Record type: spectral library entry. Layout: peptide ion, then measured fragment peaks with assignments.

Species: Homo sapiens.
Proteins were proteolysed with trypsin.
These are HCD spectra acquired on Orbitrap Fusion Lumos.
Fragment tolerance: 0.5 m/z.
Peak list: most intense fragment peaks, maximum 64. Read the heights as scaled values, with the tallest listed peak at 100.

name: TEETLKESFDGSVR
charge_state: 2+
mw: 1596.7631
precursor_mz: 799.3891
peak_list:
  418.26: 100  # y4
  129.03: 98
  896.39: 71  # y8
  231.04: 71  # b2
  1024.48: 64  # y9
  203.04: 60  # a2
  175.06: 45  # y1
  767.30: 42  # y7
  213.06: 32  # b2-H2O
  419.05: 26
  194.98: 26
  187.09: 26
  227.13: 26
  360.07: 25  # b3
  136.01: 25
  185.02: 25
  461.24: 24  # b4
  698.24: 23
  226.10: 22
  443.22: 22  # b4-H2O
  1137.62: 22  # y10
  296.14: 21
  259.05: 21
  258.08: 21
  1238.54: 21  # y11
  878.38: 20  # y8-H2O
  167.07: 20
  130.04: 19
  355.15: 19
  147.05: 18
  183.06: 18
  171.11: 18
  199.09: 17
  157.99: 17
  242.15: 17
  897.37: 17  # y8+i
  427.24: 16
  1025.40: 16  # y9+i
  141.14: 15
  341.11: 15
  425.09: 15
  454.34: 15
  583.29: 14
  300.17: 14
  298.12: 14
  201.11: 14
  529.59: 14
  281.14: 14
  228.09: 13
  768.25: 13  # y7+i
  342.11: 13
  271.10: 13
  276.15: 13
  428.11: 13
  241.02: 13
  384.15: 13  # y7^2
  401.21: 13  # y4-NH3
  781.29: 13
  371.13: 12
  186.08: 12
  1367.68: 12  # y12
  314.09: 12
  656.44: 12
  522.14: 12
How sure: 0.99